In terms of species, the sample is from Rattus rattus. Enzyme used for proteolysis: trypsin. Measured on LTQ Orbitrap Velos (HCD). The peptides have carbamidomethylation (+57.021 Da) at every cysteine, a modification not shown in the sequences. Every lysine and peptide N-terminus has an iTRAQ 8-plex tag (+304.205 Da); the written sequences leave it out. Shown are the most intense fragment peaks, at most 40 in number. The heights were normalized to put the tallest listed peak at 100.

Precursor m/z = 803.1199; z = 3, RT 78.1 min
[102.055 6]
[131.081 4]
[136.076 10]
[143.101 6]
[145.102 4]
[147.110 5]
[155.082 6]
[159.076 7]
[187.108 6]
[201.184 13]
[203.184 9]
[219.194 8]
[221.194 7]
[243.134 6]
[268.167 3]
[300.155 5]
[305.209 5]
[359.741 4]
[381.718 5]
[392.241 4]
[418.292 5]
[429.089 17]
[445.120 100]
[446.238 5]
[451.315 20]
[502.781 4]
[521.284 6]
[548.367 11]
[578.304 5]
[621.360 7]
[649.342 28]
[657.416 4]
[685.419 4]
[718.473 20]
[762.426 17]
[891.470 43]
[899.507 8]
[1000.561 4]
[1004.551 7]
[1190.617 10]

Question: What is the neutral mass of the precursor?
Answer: The value is 2406.338 Da, the product of (m/z − 1.00728) and 3.

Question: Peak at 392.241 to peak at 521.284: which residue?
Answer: Between the peaks lies a gap of 129.043, matching glutamate (E), for which the residue mass is 129.043.

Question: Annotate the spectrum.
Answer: 102.06 -> Imm-E, 268.17 -> int LPG, 300.16 -> int LAD, 305.21 -> tag ion, 359.74 -> y4(2+), 392.24 -> b1, 451.32 -> y1, 521.28 -> b2, 578.30 -> b3, 649.34 -> b4, 718.47 -> y4, 762.43 -> b5, 891.47 -> b6, 1004.55 -> b7, 1190.62 -> b9

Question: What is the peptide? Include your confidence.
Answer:
- SEGALELADVSAELPGLK (prob. 99%)

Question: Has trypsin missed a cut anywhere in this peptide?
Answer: No missed sites.

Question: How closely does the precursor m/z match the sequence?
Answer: The error is -3.7 ppm relative to the theoretical m/z of 803.1229.